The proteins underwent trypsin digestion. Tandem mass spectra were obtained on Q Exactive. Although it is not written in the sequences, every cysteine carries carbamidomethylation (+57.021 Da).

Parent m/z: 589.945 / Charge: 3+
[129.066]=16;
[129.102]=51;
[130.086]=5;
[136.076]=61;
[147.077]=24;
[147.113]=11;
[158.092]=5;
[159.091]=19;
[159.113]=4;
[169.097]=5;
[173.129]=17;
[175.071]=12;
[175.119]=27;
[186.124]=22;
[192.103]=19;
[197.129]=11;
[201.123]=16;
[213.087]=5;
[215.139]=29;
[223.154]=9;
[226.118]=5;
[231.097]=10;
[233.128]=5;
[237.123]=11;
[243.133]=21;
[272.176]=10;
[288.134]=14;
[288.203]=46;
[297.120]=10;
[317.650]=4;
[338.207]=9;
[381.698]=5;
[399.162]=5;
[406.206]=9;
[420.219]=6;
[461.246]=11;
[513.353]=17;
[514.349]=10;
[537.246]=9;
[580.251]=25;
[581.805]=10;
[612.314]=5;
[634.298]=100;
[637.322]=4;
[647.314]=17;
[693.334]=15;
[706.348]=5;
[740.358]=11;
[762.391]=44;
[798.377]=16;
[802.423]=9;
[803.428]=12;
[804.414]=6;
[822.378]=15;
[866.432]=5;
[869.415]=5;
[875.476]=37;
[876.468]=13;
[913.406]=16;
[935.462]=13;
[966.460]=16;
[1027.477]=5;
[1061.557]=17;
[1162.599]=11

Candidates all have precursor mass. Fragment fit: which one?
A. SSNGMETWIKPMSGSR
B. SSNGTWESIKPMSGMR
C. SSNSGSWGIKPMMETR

Pick A, SSNGMETWIKPMSGSR.

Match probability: 99%
Annotated peaks:
m/z 634.298: y6
m/z 762.391: y7
m/z 875.476: y8
m/z 175.119: y1
m/z 147.077: a2
m/z 159.091: W immonium
m/z 1061.557: y9
m/z 175.071: b2
m/z 1162.599: y10
m/z 740.358: y13 2+
m/z 581.805: y10 2+
m/z 406.206: y4
m/z 537.246: y5
m/z 381.698: y7 2+
m/z 158.092: y1-NH3
m/z 637.322: y11-H2O 2+
m/z 317.650: y6 2+